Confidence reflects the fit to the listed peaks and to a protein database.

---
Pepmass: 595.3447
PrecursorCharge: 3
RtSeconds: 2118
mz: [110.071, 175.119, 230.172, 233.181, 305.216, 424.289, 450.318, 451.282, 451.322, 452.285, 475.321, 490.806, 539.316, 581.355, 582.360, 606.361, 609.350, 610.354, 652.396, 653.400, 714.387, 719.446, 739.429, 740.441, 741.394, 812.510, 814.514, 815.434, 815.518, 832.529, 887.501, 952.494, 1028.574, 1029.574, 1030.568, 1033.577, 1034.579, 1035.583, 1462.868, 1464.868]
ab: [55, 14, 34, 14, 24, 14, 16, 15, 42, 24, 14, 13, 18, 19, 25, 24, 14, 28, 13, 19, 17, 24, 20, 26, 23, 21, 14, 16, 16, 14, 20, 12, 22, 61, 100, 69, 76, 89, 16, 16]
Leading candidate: [TMTpro]-AVMLLHTHTITSR - almost certain, 99%
Calculated monoisotopic mass: 1783.0099 Da | Error: +1.3 ppm | Explained intensity: 21% | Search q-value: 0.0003 | Protein match: Stalled ribosome sensor GCN1 (GCN1, Q92616) | Protein positions: 950-962 | Species: Homo sapiens | Precursor neutral mass: 1783.012 Da
Labelled peaks: 175.119 is y1, 714.387 is y6, 815.434 is y7, 952.494 is y8, 475.321 is b2, 606.361 is b3, 719.446 is b4, 832.529 is b5, 814.514 is b5-H2O, 110.071 is immonium H, 305.216 is tag ion

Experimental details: This sample is of Homo sapiens origin. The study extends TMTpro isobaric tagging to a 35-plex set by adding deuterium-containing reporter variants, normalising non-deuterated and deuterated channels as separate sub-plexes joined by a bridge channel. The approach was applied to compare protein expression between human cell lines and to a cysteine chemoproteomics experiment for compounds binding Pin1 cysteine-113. The sample: material: cells. The peptides come from proteins digested with trypsin. Fragmentation was done with HCD.